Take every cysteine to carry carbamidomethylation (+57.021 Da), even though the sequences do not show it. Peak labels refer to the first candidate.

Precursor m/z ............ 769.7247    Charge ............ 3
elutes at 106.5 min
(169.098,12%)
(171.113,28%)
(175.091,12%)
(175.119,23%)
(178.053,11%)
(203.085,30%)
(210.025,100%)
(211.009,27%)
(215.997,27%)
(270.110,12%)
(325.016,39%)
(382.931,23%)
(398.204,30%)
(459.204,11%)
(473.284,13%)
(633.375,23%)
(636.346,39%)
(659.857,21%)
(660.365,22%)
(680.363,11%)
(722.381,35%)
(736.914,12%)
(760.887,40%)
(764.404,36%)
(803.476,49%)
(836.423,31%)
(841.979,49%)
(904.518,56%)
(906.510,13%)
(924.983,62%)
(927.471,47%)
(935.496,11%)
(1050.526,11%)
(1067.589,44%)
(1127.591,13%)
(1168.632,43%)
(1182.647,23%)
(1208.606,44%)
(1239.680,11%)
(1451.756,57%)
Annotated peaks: a_2 = 175.091, y_1 = 175.119, b_2 = 203.085, int PGD = 270.110, int PGDK = 398.204, b_5 = 459.204, y_4 = 473.284, y_5 = 636.346, y_6 = 764.404, b_17 2+ = 836.423, y_17 2+ = 924.983, y_7 = 927.471, y_9 = 1127.591, y_13 = 1451.756
Peptide matches: {"MAANAPGDKPAGVSIYQYLANR": "90%"}
Mods: none
Backbone bonds with an ion: 9 of 21
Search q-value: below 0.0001
Protein: Homogentisate 1,2-dioxygenase (hmgA, Q9X4G0)
Position in protein: 116-137
Residues whose order the peaks leave open: M1-A2, A3-A5, P6-K9, P10-V13, S14-I15, L19-N21

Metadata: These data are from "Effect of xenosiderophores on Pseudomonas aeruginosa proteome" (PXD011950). Material from Pseudomonas aeruginosa PAO1 was analysed. The sample: strain: PAO1; material: cell lysate; medium: iron-starvation medium. The proteins were cleaved with trypsin. Measured on Q Exactive.